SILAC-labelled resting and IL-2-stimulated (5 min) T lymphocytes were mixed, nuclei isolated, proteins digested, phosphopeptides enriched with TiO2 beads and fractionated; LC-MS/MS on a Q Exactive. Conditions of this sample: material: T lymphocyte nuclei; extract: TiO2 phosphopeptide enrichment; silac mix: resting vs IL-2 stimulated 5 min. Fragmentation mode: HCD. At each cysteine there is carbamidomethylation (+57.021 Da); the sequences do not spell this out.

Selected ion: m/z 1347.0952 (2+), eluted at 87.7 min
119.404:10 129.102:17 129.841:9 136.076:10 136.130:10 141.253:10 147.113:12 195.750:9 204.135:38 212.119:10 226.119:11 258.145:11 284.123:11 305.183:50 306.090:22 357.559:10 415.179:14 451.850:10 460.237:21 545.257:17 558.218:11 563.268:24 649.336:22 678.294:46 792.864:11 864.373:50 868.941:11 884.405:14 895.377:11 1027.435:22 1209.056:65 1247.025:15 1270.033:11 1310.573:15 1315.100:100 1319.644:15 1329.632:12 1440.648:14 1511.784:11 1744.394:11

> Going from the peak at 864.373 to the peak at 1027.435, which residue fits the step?
The step is 163.062; tyrosine (Y) has residue mass 163.063 and matches it.

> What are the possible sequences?
M(ox)EPRAPWIEQEGPEYWDEETGK
Posterior probability: 0.99

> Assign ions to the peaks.
129.102 (y1-H2O), 136.076 (imm. Y), 147.113 (y1), 204.135 (y2), 284.123 (EGP internal), 305.183 (y3), 545.257 (y5-H2O), 563.268 (y5), 678.294 (y6), 864.373 (y7), 884.405 (b7), 1027.435 (y8), 1209.056 (y20++), 1315.100 (parent-CH4SO++), 1319.644 (b11-CH4SO), 1440.648 (b12)

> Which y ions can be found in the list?
y1, y2, y3, y5, y6, y7, y8 and y20.

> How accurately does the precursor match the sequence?
Theory gives m/z 1347.0949; the error is then +0.3 ppm.